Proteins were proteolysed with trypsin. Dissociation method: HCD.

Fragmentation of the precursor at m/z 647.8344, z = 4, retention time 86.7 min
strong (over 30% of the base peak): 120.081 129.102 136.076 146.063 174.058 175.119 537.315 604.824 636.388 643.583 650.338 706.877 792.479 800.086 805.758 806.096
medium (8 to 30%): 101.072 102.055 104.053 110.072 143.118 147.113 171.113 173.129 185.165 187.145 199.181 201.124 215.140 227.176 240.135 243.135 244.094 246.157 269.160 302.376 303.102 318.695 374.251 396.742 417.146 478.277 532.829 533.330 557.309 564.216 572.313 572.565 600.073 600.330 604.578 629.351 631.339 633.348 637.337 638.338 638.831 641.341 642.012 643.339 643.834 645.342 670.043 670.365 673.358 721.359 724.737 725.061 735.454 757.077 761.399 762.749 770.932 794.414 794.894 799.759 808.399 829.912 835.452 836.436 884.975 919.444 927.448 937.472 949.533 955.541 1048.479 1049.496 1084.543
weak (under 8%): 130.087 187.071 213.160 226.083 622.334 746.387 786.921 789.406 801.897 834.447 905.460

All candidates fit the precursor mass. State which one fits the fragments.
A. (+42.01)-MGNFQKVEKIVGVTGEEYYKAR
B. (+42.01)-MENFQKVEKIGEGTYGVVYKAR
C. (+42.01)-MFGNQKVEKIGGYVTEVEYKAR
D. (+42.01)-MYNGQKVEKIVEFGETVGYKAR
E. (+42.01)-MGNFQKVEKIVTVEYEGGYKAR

Answer: B

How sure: almost certain
Ions assigned:
  101.072 imm. Q
  102.055 imm. E
  104.053 imm. M
  120.081 imm. F
  136.076 imm. Y
  143.118 internal IG-CO
  146.063 a1
  171.113 internal IG
  174.058 b1
  175.119 y1
  187.071 internal GE
  226.083 internal EN-H2O
  244.094 internal EN
  246.157 y2
  269.160 y4²⁺
  303.102 b2
  318.695 y5²⁺
  374.251 y3
  396.742 y7²⁺
  417.146 b3
  478.277 y8²⁺
  537.315 y4
  557.309 y10²⁺
  564.216 b4
  572.313 y20⁴⁺
  572.565 y20⁴⁺ isotope
  604.578 y21⁴⁺
  604.824 y21⁴⁺ isotope
  636.388 y5
  641.341 y12-H2O²⁺
  643.339 parent-H2O⁴⁺
  643.583 parent-NH3⁴⁺
  643.834 parent-NH3⁴⁺ isotope
  645.342 b10²⁺
  650.338 y12²⁺
  706.877 y13²⁺
  724.737 y19³⁺
  735.454 y6
  762.749 y20³⁺
  770.932 y14²⁺
  792.479 y7
  805.758 y21³⁺
  806.096 y21³⁺ isotope
  808.399 b14-H2O²⁺
  835.452 y15²⁺
  884.975 y16²⁺
  919.444 b7
  927.448 b16²⁺
  955.541 y8
  1048.479 b8